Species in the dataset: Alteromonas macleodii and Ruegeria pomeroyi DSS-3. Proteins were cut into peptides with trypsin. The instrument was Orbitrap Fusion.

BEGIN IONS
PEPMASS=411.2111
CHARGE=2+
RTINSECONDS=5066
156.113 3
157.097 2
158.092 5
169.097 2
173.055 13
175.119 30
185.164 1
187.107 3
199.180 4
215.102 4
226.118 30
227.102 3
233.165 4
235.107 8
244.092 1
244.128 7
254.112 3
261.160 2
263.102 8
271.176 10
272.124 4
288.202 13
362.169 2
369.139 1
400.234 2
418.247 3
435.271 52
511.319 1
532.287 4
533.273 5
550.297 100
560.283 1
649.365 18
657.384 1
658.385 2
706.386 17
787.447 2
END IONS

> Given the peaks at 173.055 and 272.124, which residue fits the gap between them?
Gap of 99.069 observed, consistent with residue mass 99.068 for valine (V).

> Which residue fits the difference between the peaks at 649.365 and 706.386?
Observed 57.021, residue mass 57.021, matched to glycine (G).

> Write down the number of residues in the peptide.
Length: 7 residues.

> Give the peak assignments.
175.119,y1 +R
288.202,y2 +L
435.271,y3 +F
550.297,y4 +D
649.365,y5 +V
706.386,y6 +G
173.055,b2 +N[Deamidated]G
272.124,b3 +V
158.092,y1-NH3
271.176,y2-NH3
418.247,y3-NH3
532.287,y4-H2O
533.273,y4-NH3
254.112,b3-H2O
369.139,b4-H2O
244.128,a3
157.097,int GV
187.107,int VD-CO
215.102,int VD
233.165,int FL-CO
235.107,int DF-CO
261.160,int FL
263.102,int DF
362.169,int VDF

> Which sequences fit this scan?
N[Deamidated]GVDFLR [near certain, 99%]